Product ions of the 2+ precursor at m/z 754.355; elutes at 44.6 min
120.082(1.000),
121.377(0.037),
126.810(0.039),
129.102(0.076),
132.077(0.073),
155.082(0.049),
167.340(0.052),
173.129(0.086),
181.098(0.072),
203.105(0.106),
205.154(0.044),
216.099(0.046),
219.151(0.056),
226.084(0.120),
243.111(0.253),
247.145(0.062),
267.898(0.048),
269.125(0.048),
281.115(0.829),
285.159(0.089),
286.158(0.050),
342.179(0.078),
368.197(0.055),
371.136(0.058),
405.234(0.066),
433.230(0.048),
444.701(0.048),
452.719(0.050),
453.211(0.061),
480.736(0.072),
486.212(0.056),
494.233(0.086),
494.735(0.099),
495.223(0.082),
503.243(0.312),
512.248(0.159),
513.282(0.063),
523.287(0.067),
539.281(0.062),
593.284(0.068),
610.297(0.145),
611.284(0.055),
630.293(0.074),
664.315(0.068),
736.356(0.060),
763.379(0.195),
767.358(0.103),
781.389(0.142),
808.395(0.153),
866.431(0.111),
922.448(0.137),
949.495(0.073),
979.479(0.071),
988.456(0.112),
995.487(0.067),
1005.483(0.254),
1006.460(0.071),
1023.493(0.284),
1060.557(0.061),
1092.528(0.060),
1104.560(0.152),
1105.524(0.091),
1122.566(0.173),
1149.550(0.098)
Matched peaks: 523.287 = y4; 767.358 = y6 +DE; 866.431 = y7 +V; 995.487 = y8 +Q(deam); 1092.528 = y9 +P; 1149.550 = y10 +G; 129.102 = y1-H2O; 630.293 = y11-H2O++; 495.223 = b5-H2O; 203.105 = a2; 120.082 = imm F
Likeliest peptide: TEQGPQ(deam)VDETQFK
Confidence: 85%
PTMs: deamidation on Q6 | Chemical formula: C64H98N16O26 | Calculated monoisotopic mass: 1506.6838 Da | Matched intensity: 24% | Cleavages seen: 6 of 12 | Taxon: Homo sapiens

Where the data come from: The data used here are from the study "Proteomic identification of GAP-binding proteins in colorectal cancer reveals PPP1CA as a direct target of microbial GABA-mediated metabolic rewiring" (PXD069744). Species sampled: Homo sapiens. The protease here was trypsin. Setup: Orbitrap Fusion Lumos, HCD.